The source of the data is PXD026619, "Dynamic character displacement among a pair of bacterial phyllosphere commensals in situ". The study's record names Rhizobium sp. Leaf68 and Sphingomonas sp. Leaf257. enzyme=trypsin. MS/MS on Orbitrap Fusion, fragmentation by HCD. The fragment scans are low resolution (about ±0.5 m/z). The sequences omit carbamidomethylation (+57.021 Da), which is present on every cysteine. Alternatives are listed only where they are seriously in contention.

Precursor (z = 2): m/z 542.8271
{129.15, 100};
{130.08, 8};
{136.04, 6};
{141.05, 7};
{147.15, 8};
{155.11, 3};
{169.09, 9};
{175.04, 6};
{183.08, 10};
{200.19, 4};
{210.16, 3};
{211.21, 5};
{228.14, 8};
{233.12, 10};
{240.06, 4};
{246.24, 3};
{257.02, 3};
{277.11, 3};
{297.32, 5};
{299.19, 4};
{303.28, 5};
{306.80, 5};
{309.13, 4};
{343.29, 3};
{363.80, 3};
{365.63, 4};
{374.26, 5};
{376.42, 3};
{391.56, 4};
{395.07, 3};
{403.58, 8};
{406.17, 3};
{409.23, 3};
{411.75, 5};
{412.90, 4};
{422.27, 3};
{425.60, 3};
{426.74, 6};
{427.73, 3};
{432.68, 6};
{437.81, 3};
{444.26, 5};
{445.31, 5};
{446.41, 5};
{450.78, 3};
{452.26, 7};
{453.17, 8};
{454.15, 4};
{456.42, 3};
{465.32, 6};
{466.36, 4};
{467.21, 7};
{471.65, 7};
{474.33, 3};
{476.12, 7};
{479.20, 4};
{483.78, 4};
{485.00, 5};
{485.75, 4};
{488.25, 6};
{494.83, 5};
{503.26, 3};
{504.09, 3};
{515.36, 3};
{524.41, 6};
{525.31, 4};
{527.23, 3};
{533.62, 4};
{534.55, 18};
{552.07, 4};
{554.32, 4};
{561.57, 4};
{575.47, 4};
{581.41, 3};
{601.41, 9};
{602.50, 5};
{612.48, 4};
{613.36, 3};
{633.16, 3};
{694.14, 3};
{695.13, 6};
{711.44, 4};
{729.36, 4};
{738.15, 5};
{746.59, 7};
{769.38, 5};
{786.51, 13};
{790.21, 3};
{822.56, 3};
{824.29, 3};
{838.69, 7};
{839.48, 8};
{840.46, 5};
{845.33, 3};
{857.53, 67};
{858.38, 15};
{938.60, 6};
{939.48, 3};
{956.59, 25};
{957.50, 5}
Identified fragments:
y1 147.15
y2 246.24
y3 303.28
y4 374.26
y5 488.25
y6 601.41
y8 786.51
y9 857.53
y10 956.59
b2 228.14
b3 299.19
y1-H2O 129.15
b2-H2O 210.16
b2-NH3 211.21
a2 200.19
y6+i 602.50
y9+i 858.38
y10+i 957.50
Top hit: KVAGQLNAGVK
How sure: 99%
Alternative assignments: none found
Modifications: none
Intensity explained: 42%
Bond coverage: 9 of 10
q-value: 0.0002
Measured neutral mass: 1083.640 Da
Residues the ladder does not order: G4-Q5